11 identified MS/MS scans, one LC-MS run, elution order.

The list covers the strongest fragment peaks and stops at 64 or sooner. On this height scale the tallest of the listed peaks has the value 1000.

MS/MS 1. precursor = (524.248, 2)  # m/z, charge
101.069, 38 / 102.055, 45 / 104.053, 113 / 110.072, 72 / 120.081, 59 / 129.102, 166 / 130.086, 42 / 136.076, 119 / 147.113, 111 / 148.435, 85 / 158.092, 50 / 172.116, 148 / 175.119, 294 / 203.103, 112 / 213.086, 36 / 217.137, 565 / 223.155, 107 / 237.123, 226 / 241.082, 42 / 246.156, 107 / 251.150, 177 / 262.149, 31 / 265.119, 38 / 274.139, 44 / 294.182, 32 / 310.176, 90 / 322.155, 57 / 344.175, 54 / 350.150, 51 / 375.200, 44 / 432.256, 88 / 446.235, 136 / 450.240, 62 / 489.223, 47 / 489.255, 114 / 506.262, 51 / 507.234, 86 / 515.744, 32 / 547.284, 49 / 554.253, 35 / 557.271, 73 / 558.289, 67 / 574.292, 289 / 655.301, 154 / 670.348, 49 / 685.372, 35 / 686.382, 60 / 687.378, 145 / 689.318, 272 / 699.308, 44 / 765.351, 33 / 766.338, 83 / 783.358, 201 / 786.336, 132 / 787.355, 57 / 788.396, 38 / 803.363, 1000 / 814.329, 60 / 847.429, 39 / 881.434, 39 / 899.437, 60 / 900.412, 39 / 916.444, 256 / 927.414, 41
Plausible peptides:
* MLNDQAEAR [99%]
Fragment annotation:
Imm-E 102.055
Imm-M 104.053
y1-NH3 158.092
y1 175.119
a2 217.137
y2 246.156
y3 375.200
y4 446.235
y5-NH3 557.271
y5 574.292
y6 689.318
y7-NH3 786.336
y7 803.363
y8 916.444

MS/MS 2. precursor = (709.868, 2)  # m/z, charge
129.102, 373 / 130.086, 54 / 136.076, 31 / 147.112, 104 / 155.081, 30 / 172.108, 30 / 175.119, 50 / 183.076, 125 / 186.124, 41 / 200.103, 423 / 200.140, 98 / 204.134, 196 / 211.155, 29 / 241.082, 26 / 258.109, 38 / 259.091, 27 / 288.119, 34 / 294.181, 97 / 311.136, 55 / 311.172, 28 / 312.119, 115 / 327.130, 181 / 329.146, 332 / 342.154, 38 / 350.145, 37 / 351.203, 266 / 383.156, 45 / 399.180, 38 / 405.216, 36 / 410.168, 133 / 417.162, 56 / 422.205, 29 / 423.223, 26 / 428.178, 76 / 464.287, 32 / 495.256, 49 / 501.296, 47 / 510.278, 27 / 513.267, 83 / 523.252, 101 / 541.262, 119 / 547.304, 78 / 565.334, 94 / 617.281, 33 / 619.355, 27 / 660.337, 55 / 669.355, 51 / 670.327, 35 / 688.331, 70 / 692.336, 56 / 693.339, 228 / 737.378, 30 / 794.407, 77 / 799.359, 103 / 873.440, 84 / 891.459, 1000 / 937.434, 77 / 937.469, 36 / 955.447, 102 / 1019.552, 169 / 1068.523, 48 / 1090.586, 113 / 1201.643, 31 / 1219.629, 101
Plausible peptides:
* AQEAKPGGDTIFGK [99%]
Fragment annotation:
y1-H2O 129.102
y1-NH3 130.086
y1 147.112
int(PG) 155.081
a2 172.108
b2-NH3 183.076
y2-H2O 186.124
b2 200.103
int(AK) 200.140
y2 204.134
int(QE) 258.109
b3-H2O 311.136
b3-NH3 312.119
int(PGGD) 327.130
b3 329.146
y3 351.203
b4-NH3 383.156
int(PGGDT) 428.178
y4 464.287
y10 2+ 510.278
int(PGGDTI) 541.262
y5 565.334
y7 737.378
y8 794.407
y9-H2O 873.440
y9 891.459
b10-H2O 937.434
b10 955.447
y10 1019.552
b11 1068.523
y11 1090.586
y12 1219.629

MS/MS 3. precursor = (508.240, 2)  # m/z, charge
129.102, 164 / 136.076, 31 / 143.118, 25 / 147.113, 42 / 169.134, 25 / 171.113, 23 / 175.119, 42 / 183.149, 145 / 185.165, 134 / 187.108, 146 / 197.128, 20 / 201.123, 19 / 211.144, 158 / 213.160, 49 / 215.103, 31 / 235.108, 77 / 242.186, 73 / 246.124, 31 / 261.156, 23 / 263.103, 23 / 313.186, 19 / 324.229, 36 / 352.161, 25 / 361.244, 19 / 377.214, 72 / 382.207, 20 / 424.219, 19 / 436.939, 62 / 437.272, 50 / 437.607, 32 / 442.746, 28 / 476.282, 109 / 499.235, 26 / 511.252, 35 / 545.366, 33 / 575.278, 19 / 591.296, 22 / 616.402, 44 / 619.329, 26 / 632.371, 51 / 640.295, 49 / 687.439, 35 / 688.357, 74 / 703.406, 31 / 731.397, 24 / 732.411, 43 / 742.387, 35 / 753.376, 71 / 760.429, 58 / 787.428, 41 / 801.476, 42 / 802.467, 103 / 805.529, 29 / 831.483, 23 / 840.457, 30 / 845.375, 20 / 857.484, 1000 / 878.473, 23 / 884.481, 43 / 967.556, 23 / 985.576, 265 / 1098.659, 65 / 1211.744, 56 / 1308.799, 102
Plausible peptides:
* DFLESYGGK [90%]
Fragment annotation:
y1-H2O 129.102
Imm-Y 136.076
y1 147.113
y2-NH3 187.108
a2 235.108
y3 261.156
b2 263.103
y4 424.219
prec-H2O 2+ 499.235
y5 511.252
y6 640.295
y7 753.376
Probable co-eluting peptide: IVPIIKPGAGVVTTR, charge 3, m/z 507.66; its peaks: y1 175.119, b2 213.160, y3 377.214, y4 476.282, y6 632.371, y7 703.406, y8 760.429, y9 857.484, y10 985.576, y11 1098.659, y12 1211.744, y13 1308.799

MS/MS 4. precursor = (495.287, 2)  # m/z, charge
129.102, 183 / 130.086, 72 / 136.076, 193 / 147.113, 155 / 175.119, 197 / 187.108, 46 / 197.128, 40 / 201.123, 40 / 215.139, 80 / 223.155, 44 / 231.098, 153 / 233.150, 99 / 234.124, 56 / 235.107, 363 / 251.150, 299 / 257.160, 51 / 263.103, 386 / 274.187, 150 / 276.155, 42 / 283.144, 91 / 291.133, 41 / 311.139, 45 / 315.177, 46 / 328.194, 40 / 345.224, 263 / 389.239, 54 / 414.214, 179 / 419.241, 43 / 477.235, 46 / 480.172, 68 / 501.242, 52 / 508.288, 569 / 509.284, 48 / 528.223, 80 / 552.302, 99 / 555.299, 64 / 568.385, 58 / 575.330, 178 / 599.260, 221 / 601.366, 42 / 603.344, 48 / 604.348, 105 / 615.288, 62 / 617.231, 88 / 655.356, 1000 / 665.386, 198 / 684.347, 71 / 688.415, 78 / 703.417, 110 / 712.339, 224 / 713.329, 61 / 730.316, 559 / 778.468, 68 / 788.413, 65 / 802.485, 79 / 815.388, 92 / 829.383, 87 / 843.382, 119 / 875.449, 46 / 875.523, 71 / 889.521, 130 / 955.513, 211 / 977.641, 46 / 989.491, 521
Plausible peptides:
* NPLLYIEK [90%]
Fragment annotation:
y1-H2O 129.102
y1-NH3 130.086
Imm-Y 136.076
y1 147.113
y2 276.155
y3 389.239
y4 552.302
y5 665.386
y6 778.468
y7 875.523
Probable co-eluting peptide: LHYSNDVFYAVR, charge 3, m/z 495.25; its peaks: y1 175.119, b2 251.150, y2 274.187, y3 345.224, b3 414.214, b4 501.242, y4 508.288, b5 615.288, y5 655.356, b6 730.316, b7 829.383

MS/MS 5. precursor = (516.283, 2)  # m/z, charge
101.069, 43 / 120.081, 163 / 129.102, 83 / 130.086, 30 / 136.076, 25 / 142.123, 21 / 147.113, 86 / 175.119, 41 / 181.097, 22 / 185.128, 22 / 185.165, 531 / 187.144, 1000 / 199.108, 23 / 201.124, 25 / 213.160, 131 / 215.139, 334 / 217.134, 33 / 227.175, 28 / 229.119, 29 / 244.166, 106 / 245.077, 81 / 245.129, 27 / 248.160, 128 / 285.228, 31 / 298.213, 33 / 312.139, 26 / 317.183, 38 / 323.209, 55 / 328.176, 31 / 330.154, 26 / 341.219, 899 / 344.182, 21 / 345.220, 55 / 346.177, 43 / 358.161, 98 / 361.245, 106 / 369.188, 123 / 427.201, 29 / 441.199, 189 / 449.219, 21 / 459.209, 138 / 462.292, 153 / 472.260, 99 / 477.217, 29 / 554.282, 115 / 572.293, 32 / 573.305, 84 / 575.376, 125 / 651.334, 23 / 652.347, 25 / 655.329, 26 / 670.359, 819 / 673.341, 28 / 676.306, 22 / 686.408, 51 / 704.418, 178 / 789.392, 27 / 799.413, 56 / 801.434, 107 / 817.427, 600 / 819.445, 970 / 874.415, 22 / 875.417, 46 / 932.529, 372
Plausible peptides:
* TIFPTMPPK [99%]
Fragment annotation:
Imm-F 120.081
y1-H2O 129.102
y1-NH3 130.086
y1 147.113
int(PT-H2O) 181.097
a2 187.144
int(PT) 199.108
b2 215.139
int(FP-CO) 217.134
y2 244.166
int(FP) 245.129
y3-H2O 323.209
y3 341.219
int(FPT) 346.177
int(PTMP) 427.201
y4 472.260
int(FPTM) 477.217
y5 573.305
y6-H2O 652.347
y6 670.359
b6-H2O 673.341
y7-H2O 799.413
y7 817.427
Probable co-eluting peptide: VLDELTLTK, charge 2, m/z 516.30; its peaks: b2 213.160, y2 248.160, y3 361.245, y4 462.292, y5 575.376, y6 704.418, y7 819.445, y8 932.529

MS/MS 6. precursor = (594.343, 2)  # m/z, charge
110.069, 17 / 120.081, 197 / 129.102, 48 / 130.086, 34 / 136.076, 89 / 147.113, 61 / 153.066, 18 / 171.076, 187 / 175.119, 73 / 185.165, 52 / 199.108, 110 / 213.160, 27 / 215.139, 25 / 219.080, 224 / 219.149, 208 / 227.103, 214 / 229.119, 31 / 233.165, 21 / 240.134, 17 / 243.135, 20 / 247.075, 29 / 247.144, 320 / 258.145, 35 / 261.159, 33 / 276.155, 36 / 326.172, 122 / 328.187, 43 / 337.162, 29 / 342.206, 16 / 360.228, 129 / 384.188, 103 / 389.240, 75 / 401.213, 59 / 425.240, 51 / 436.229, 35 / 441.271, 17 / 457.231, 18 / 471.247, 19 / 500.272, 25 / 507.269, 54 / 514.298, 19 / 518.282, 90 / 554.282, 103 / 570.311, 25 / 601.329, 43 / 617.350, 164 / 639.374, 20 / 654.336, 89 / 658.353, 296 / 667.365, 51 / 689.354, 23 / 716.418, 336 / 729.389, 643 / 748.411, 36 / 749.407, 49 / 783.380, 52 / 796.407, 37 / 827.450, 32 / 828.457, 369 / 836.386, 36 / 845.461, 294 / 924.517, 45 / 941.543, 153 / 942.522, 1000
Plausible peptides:
* VFLVAGSIPER [99%]
Fragment annotation:
Imm-F 120.081
y1 175.119
a2 219.149
int(GSI-H2O) 240.134
b2 247.144
int(GSI) 258.145
b3 360.228
y3-NH3 384.188
y3 401.213
y4 514.298
y5 601.329
y6 658.353
y7 729.389
y8 828.457
y9-NH3 924.517
y9 941.543
Probable co-eluting peptide: DMPEVVELEK, charge 2, m/z 594.79; its peaks: y1 147.113, b2 247.075, y2 276.155, y3 389.240, y4 518.282, y5 617.350, y6 716.418, y7 845.461

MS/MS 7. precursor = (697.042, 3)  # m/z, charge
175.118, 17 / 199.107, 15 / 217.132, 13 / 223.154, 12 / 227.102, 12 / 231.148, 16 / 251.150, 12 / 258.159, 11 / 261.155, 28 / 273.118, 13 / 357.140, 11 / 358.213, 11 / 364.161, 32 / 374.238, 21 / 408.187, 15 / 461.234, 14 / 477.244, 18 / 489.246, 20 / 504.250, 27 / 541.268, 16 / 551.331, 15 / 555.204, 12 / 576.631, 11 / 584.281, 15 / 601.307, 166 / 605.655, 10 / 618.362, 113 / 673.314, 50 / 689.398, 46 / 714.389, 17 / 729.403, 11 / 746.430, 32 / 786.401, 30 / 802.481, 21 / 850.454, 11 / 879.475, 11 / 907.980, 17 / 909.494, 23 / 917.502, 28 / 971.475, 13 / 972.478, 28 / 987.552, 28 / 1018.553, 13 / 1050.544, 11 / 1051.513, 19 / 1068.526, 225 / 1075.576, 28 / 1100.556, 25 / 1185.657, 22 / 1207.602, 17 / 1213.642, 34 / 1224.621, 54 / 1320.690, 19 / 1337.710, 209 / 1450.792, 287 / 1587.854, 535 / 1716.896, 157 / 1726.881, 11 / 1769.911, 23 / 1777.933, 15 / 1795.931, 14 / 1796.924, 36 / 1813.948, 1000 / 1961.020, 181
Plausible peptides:
* KFPEHLLRPPC(cam)LPGGGTGR [99%]
Fragment annotation:
y1 175.118
int(PE-CO) 199.107
int(HL-CO) 223.154
int(PE) 227.102
int(HL) 251.150
b2-H2O 258.159
int(GGGT) 273.118
int(PEH) 364.161
int(PEHL) 477.244
y6 504.250
y7-NH3 584.281
y7 601.307
y8 714.389
int(PEHLLR) 746.430
b15 2+ 850.454
y10 971.475
y11 1068.526
y12-NH3 1207.602
y12 1224.621
y13-NH3 1320.690
y13 1337.710
y14 1450.792
y15 1587.854
y16 1716.896
y17-H2O 1795.931
y17-NH3 1796.924
y17 1813.948
y18 1961.020

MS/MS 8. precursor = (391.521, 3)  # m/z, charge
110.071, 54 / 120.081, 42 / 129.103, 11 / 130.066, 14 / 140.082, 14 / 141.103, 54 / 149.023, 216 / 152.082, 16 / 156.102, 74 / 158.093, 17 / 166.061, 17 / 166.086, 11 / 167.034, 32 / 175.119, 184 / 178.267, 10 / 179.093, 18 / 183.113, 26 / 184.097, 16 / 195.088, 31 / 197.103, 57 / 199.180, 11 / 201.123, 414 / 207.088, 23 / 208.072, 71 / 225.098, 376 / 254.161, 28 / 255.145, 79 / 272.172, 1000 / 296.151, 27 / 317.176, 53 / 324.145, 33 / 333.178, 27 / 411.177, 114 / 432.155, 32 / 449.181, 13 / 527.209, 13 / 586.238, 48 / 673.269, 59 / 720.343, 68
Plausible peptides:
* DISHWFDPR [90%]
Fragment annotation:
Imm-H 110.071
Imm-F 120.081
y1-NH3 158.093
y1 175.119
int(SH-CO) 197.103
a2 201.123
int(SH-H2O) 207.088
int(SH) 225.098
y2-H2O 254.161
y2-NH3 255.145
y2 272.172
int(HW-CO) 296.151
int(HW) 324.145
int(SHW) 411.177
int(WFD) 449.181
int(HWFD) 586.238
y5 720.343

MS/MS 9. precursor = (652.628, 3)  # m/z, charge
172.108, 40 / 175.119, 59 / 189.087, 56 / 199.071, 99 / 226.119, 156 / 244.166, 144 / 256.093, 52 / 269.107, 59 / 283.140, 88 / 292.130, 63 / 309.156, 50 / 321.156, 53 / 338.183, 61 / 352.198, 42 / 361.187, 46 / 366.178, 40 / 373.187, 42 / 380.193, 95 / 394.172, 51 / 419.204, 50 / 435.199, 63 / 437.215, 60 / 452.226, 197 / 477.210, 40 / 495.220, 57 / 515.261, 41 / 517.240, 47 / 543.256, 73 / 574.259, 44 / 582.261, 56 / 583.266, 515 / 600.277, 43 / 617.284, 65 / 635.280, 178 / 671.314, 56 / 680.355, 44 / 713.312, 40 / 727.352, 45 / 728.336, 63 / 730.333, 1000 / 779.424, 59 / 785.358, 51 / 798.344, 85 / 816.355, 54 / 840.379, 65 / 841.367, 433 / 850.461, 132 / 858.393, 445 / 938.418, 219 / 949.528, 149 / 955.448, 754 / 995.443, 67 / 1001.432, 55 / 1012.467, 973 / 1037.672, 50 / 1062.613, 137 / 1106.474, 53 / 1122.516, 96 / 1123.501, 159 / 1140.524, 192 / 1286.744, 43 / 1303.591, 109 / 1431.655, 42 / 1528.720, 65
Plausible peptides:
* DTGPGPGAYQGPQFMNYR [99%]
Fragment annotation:
y1 175.119
a2 189.087
b2-H2O 199.071
int(PQ) 226.119
b3-H2O 256.093
int(QGP) 283.140
int(YQ) 292.130
int(GPGP) 309.156
y2-NH3 321.156
y2 338.183
int(PQF) 373.187
int(PGPGA) 380.193
y3-NH3 435.199
y3 452.226
int(PGAYQ) 517.240
int(PGPGAY) 543.256
int(PGAYQG) 574.259
y4 583.266
b8-H2O 635.280
y5-NH3 713.312
y5 730.333
b9-H2O 798.344
b9 816.355
y6-NH3 841.367
y6 858.393
y7-NH3 938.418
y7 955.448
y8-NH3 995.443
b11 1001.432
y8 1012.467
y9-NH3 1123.501
y9 1140.524
y10 1303.591
y12 1431.655
Probable co-eluting peptide: HMLQLGVAVIPK, charge 2, m/z 653.39; its peaks: y2 244.166, b2 269.107, b6 680.355, b7 779.424, b8 850.461, b9 949.528, y10 1037.672, b10 1062.613

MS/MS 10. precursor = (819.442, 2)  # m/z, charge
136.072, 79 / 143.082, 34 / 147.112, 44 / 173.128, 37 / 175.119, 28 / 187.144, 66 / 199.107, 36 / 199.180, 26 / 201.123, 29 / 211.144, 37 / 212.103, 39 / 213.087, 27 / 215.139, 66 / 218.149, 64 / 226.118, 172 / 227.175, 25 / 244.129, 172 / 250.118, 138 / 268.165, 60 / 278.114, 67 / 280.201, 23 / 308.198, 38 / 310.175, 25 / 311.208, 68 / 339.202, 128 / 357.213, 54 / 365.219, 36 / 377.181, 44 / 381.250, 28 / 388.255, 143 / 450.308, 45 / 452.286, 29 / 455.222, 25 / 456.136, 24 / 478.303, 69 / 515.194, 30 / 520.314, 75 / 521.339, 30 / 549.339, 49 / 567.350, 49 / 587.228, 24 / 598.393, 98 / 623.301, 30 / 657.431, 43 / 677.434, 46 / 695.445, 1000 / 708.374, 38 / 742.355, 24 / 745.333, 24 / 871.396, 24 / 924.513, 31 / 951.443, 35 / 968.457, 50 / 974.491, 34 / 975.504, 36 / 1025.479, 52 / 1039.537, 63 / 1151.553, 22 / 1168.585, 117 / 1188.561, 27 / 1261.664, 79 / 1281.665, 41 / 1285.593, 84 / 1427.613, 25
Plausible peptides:
* AATLLEDNDPPIGLAK [99%]
Fragment annotation:
b2 143.082
y1 147.112
int(TL-CO) 187.144
int(LL-CO) 199.180
y2-NH3 201.123
int(PI) 211.144
int(DP) 213.087
int(TL) 215.139
y2 218.149
b3-H2O 226.118
int(LL) 227.175
b3 244.129
int(PIG) 268.165
int(PPI) 308.198
b4-H2O 339.202
b4 357.213
int(PPIG) 365.219
int(PIGL) 381.250
y4 388.255
b5-H2O 452.286
int(PPIGL) 478.303
int(PPIGLA) 549.339
y6 598.393
y7 695.445
y9 924.513
y10 1039.537
y11-NH3 1151.553
y11 1168.585
y12 1281.665

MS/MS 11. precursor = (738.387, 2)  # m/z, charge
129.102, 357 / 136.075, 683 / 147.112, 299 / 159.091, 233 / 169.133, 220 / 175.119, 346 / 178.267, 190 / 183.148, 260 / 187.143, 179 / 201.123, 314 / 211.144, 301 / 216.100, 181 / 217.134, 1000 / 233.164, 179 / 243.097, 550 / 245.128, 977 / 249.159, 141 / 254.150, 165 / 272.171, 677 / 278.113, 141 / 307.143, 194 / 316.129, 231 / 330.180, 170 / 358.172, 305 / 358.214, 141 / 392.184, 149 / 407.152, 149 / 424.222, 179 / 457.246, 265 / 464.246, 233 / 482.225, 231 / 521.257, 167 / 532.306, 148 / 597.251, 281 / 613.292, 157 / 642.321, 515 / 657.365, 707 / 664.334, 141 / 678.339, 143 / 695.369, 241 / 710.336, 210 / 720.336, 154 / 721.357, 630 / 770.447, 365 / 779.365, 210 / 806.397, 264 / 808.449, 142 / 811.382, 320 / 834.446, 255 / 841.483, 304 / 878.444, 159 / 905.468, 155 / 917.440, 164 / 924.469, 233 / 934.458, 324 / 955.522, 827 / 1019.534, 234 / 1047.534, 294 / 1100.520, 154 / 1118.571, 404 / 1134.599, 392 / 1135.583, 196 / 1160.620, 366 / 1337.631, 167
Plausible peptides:
* (pyro)-QFVVNAISLAM(ox)QR [95%]
Fragment annotation:
y1 175.119
a3 330.180
b3 358.172
b4 457.246
y4 521.257
b6 642.321
y6-CH4SO 657.365
y6 721.357
y7-CH4SO 770.447
y7 834.446
y8-CH4SO 841.483
b9 955.522
y9 1019.534

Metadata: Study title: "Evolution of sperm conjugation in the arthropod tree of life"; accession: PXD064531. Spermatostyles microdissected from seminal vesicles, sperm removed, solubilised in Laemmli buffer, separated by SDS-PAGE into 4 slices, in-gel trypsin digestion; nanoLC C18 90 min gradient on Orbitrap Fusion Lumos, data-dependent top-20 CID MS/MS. Conditions of this sample: organism: Cuerna striata; material: spermatostyles (pooled from several males); extract: SDS-PAGE gel slice, in-gel tryptic digest; fraction: gel slice 4. Digested with trypsin. MS used: Orbitrap Fusion Lumos.